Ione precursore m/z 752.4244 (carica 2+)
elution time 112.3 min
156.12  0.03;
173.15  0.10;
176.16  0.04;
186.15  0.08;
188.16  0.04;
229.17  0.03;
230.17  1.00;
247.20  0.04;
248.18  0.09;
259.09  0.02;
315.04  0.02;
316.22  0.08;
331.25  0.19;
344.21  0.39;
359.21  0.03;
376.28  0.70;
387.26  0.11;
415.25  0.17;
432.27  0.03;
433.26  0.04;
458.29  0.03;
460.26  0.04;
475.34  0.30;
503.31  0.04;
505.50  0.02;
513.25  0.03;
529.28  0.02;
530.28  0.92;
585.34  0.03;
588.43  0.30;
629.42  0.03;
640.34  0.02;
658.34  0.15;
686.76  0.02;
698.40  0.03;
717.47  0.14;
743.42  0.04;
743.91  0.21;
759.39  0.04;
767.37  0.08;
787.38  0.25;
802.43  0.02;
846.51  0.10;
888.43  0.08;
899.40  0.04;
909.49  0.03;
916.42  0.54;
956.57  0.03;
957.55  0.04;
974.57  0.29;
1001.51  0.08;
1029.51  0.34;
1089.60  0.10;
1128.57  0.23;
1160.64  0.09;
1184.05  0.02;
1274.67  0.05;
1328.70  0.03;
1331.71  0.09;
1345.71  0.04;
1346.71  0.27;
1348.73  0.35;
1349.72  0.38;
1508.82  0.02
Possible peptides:
1) [+229.1629]-NADQEELVK[+229.1629] [0.99]
PTMs: a TMT 6/10/11-plex tag on the N-terminus and a TMT 6/10/11-plex tag on K9
Formula: C59[13C]8H112N14[15N]2O22
Theoretical neutral mass: 1502.8346 Da
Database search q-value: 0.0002
Annotated peaks: tag ion (230.17); b3 (530.28); y1 (376.28); b6 (916.42); b1 (344.21); b7 (1029.51); y3 (588.43); y2 (475.34); y6 (974.57); b5 (787.38); b8 (1128.57); prec-NH3²⁺ (743.91); b2 (415.25); b4 (658.34); y4 (717.47); a2 (387.26); y5 (846.51); y7 (1089.60); y8 (1160.64); a6 (888.43); a1 (316.22); a7 (1001.51); y6-NH3 (957.55); a5 (759.39); b6-NH3 (899.40); prec-H2O²⁺ (743.42); y6-H2O (956.57); b3-NH3 (513.25); int EE (259.09)

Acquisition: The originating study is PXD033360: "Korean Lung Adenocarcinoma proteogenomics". Species of origin: Homo sapiens. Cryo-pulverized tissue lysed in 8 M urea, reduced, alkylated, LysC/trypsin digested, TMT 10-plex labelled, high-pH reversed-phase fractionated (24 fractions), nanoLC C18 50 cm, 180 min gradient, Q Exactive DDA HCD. Experimental condition: material: lung tissue; clinical group: never-smoker lung adenocarcinoma without EGFR or ALK alteration; extract: tryptic peptides, high-pH reversed-phase fraction, global proteome; fraction: 16. Cleavage enzyme: trypsin. How were the spectra acquired? On Q Exactive, using HCD.